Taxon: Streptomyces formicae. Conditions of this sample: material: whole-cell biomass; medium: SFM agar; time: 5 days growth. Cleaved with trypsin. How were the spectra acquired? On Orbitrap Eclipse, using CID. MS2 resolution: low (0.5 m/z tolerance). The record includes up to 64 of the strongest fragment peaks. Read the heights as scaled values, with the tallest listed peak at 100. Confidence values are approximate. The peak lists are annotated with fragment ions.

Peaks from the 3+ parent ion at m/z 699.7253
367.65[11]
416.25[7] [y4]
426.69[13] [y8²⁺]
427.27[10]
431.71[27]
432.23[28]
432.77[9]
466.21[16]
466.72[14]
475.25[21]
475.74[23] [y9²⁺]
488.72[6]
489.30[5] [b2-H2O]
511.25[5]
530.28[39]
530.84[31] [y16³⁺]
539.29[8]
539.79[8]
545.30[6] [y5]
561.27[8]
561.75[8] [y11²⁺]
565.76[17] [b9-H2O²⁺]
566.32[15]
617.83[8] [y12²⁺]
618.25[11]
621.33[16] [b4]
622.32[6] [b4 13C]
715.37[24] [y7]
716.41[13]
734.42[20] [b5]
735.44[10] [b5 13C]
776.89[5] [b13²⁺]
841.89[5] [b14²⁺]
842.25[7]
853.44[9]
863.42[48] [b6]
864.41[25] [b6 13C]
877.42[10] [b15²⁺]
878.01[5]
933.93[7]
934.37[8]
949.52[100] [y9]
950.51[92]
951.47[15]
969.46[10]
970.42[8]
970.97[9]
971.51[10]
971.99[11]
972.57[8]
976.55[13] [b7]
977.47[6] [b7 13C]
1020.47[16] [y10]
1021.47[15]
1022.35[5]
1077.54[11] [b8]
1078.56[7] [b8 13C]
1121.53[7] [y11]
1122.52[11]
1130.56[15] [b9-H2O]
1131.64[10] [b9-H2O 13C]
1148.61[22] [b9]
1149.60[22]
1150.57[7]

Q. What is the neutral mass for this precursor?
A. It comes to 2096.154 Da, via (m/z − 1.00728) × 3.

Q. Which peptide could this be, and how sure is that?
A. [TMTpro]-TTGGLELTAPHGLEAIGR
Estimated confidence: confident
Lower-ranked matches: -